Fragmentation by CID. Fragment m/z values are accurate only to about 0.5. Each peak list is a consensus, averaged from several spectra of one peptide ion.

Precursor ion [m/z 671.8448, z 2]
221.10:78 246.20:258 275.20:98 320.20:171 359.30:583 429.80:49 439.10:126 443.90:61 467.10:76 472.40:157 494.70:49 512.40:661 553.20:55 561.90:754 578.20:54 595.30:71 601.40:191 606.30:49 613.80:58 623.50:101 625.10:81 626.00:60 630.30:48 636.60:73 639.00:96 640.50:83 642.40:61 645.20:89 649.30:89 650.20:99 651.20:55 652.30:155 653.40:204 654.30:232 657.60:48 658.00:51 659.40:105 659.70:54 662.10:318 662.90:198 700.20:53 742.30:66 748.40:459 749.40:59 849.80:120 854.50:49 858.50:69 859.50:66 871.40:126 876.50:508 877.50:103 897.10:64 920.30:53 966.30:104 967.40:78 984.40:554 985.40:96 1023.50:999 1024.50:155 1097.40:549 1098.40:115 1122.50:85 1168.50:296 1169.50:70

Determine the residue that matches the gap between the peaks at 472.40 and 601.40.
Subtraction gives 129.00, which matches the residue mass of glutamate (E) (129.04).

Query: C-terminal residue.
Arginine, i.e. R.

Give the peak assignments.
246.20 is y2 +AR, 359.30 is y3 +I, 472.40 is y4 +I, 601.40 is y5 +E, 748.40 is y6 +M(+15.99), 876.50 is y7 +Q, 1023.50 is y8 +F, 512.40 is y8++, 1122.50 is y9 +V, 561.90 is y9++, 221.10 is b2 +GY, 320.20 is b3 +V, 595.30 is b5 +FQ, 742.30 is b6 +M(+15.99), 871.40 is b7 +E, 984.40 is b8 +I, 1168.50 is b10 +IA, 858.50 is y7-H2O, 429.80 is y7-H2O++, 578.20 is b5-NH3, 854.50 is b7-NH3, 749.40 is y6 13C, 877.50 is y7 13C, 985.40 is b8 13C, 1024.50 is y8 13C, 1169.50 is b10 13C

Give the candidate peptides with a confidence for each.
GYVFQM(+15.99)EIIAR
Est. probability: 0.99
Alternative assignments: nothing close

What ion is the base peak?
The signal at m/z 1023.50 corresponds to y8, namely the last 8 residues (FQMEIIAR), charge 1+.

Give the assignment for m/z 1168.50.
Peak m/z 1168.50 -> b10: the first 10 residues (GYVFQMEIIA), charge 1+.